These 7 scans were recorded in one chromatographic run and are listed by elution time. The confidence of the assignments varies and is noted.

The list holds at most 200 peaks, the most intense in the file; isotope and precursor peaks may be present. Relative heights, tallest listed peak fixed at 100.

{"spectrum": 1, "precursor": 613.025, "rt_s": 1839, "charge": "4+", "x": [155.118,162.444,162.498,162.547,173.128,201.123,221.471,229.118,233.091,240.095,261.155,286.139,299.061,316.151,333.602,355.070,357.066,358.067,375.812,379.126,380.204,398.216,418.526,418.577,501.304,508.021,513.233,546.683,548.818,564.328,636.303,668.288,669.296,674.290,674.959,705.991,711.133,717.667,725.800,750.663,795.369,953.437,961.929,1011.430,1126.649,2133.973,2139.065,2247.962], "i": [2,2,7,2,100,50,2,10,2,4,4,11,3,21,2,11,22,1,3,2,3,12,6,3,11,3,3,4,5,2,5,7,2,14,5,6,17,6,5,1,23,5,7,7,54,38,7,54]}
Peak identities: 173.128 a2 | 201.123 b2 | 2133.973 y20 | 795.369 y7 | 316.151 b3 | 674.290 y19^3 | 398.216 y3 | 286.139 internal-DLG | 229.118 internal-DL | 961.929 y19-H3PO4^2 | 725.800 y13^2 | 261.155 y2 | 380.204 y3-H2O | 513.233 y4
Best match: TVDLGAAAHYTGDKSS[Phospho]PNADHNK
Match confidence: medium
Alternative assignments: TVDLGAAAHYTGDKS[Phospho]SPNADHNK (very low); TVDLGAAAHYT[Phospho]GDKSSPNADHNK (very low)
The doubt is over which residue is modified.

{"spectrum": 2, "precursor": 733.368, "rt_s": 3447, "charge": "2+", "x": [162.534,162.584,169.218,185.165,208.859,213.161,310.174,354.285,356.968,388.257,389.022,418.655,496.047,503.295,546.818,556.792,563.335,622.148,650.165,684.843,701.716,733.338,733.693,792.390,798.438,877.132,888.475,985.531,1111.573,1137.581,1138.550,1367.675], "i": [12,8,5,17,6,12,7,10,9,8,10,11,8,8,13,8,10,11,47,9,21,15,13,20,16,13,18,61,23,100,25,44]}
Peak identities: 985.531 y10 | 888.475 y9 | 185.165 a2 | 213.161 b2 | 388.257 y3
Best match: VLTS[Phospho]PPGTSGTLQK
Match confidence: medium
Alternative assignments: VLT[Phospho]SPPGTSGTLQK (very low)
The doubt is over which residue is modified.

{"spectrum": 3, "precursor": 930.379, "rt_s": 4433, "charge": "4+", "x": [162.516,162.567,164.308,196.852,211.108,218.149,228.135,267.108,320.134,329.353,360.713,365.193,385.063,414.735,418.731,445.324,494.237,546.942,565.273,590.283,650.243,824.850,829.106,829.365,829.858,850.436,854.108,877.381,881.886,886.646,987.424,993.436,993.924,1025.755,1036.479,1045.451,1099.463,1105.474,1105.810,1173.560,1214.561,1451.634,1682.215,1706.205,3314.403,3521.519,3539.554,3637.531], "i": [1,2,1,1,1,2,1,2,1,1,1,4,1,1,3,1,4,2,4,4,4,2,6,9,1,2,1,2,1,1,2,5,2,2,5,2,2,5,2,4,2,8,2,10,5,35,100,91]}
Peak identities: 3521.519 y31-H3PO4 | 1451.634 y13 | 1036.479 y10 | 993.436 y18^2 | 494.237 b4 | 590.283 y6 | 365.193 b3 | 1173.560 y11 | 565.273 b5 | 218.149 y2 | 1099.463 y20-H2O^2 | 850.436 y8 | 228.135 b2 | 211.108 b2-NH3
Best match: VQHEAPLS[Phospho]S[Phospho]KEHDDGTNFDYDHDAFLGEGEAK
Match confidence: low
Alternative assignments: VQHEAPLS[Phospho]SKEHDDGT[Phospho]NFDYDHDAFLGEGEAK (very low); VQHEAPLSS[Phospho]KEHDDGT[Phospho]NFDYDHDAFLGEGEAK (very low)
The doubt is over which residue is modified.

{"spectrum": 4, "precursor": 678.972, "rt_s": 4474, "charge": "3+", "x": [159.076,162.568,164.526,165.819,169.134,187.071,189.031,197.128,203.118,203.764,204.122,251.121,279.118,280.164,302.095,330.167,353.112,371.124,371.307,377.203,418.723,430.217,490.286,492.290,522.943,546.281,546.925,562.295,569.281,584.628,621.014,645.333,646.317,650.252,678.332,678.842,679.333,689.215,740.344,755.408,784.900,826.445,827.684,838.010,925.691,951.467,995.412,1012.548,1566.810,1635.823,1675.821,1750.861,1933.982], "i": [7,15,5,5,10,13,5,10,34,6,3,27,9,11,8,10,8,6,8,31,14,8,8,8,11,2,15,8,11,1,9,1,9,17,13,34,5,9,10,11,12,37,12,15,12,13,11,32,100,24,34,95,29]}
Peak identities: 1566.810 y14 | 1750.861 y16-H3PO4 | 826.445 y7 | 1012.548 y9 | 377.203 y3 | 1635.823 y15-H3PO4 | 187.071 b2 | 755.408 y6 | 330.167 internal-LSE | 646.317 prec-H3PO4^3 | 302.095 b3 | 562.295 y10-NH3^2 | 490.286 y4 | 159.076 a2 | 371.124 b4-H3PO4
Best match: ADDS[Phospho]PLSEQSVAQHITEK
Match confidence: medium
Alternative assignments: ADDSPLS[Phospho]EQSVAQHITEK (very low)
The doubt is over which residue is modified.

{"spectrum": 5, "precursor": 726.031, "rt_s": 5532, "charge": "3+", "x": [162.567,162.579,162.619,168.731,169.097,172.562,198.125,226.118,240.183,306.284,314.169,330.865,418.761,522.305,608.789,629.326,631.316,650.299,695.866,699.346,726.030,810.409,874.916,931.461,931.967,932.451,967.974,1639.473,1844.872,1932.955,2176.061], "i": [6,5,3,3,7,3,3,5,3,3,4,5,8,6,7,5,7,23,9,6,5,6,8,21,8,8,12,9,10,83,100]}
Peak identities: 1932.955 y16 | 931.461 y15^2 | 1844.872 y15-NH3 | 695.866 y11^2 | 874.916 y14^2 | 931.967 y15^2 M+1 | 522.305 y4 | 810.409 y13^2 | 226.118 b2-H2O | 726.030 prec^3 | 314.169 internal-ALE
Best match: DKALENDNRPVTWDSFLR
Match confidence: fairly high

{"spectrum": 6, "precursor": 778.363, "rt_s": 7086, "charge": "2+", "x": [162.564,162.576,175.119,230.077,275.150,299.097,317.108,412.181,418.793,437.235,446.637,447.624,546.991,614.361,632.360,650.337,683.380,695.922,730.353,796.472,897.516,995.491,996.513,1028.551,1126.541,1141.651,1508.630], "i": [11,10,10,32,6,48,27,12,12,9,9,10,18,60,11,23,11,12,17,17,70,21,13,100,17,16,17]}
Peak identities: 1028.551 y10-H3PO4 | 897.516 y9-H3PO4 | 614.361 y6 | 299.097 b3-H2O | 230.077 b2 | 317.108 b3 | 995.491 y9 | 796.472 y8-H3PO4 | 1126.541 y10 | 412.181 b4-H2O | 683.380 y7-H3PO4 | 175.119 y1
Best match: NDSIMTLS[Phospho]PSAALR
Match confidence: high

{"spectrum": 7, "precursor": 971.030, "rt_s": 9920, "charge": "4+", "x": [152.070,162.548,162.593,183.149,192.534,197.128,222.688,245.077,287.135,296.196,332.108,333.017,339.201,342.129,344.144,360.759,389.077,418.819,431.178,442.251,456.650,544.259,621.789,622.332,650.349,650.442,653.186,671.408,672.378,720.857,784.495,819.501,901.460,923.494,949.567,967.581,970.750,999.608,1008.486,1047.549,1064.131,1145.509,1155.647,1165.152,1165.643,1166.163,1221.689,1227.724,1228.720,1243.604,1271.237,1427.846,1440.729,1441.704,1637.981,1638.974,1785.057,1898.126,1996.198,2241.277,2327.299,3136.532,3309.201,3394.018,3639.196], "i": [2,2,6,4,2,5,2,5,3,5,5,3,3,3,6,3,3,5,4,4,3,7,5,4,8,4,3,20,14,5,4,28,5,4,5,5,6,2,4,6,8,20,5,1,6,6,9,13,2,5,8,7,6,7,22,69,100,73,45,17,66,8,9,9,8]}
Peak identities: 1785.057 y16 | 1898.126 y17 | 819.501 y15^2 | 1637.981 y15 | 671.408 y6 | 1145.509 b10 | 2241.277 y20 | 1227.724 y11 | 1427.846 y13 | 1440.729 b13 | 1047.549 b10-H3PO4 | 344.144 internal-VDE | 332.108 internal-SDE | 949.567 y17^2 | 901.460 b8 | 1155.647 y21-H2O^2 | 296.196 internal-PVV | 197.128 b4-NH3^2 | 720.857 b13^2 | 621.789 b11^2 | 245.077 internal-DE | 784.495 y7 | 431.178 internal-SDEV | 622.332 b12-H3PO4^2 | 342.129 internal-DEP | 339.201 internal-PLQ | 1228.720 y11 M+1
Best match: KAPLQS[Phospho]PVDEPVVLSDEVIFPLTVSLDKLPVNTLK
Match confidence: fairly high

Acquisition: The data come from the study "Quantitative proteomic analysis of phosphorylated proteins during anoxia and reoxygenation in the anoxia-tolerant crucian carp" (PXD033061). Biological source: Carassius carassius. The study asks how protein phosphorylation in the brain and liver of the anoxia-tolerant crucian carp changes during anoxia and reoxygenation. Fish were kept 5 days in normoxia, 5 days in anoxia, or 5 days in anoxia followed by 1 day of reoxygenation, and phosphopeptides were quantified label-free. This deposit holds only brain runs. Sample conditions: material: brain; extract: phosphopeptides (TiO2 enrichment). The protease here was trypsin. Spectra from Q Exactive.